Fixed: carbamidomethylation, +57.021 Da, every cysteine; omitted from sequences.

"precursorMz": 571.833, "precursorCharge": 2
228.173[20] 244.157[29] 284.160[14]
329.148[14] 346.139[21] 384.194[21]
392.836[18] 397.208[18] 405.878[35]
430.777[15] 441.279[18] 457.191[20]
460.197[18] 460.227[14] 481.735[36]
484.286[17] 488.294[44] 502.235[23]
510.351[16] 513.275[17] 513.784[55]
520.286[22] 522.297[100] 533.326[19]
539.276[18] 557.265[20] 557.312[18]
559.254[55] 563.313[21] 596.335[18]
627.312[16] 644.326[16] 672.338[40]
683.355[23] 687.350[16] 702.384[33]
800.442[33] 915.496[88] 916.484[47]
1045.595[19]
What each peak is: b2 228.17 | internal-GGVD 329.15 | b5 441.28 | y4 488.29 | y10-NH3++ 513.78 | y10++ 522.30 | b6-NH3 539.28 | prec-NH3++ 563.31 | y6 702.38 | y9 915.50
Sequence: VKGGVDVMLPK
Reliability: 90%
Competing matches: none
Chemical formula: C51H91N13O14S
Theoretical neutral mass: 1141.6529 Da
Matched intensity: 37%
Bond coverage: 4 of 10
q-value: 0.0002
Residues whose order the peaks leave open: G3-V5, D6-V7, M8-K11

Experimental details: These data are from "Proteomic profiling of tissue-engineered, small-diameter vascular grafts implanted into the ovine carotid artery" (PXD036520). Species sampled: Ovis aries. Enzyme: trypsin. Instrument for these spectra: timsTOF Pro.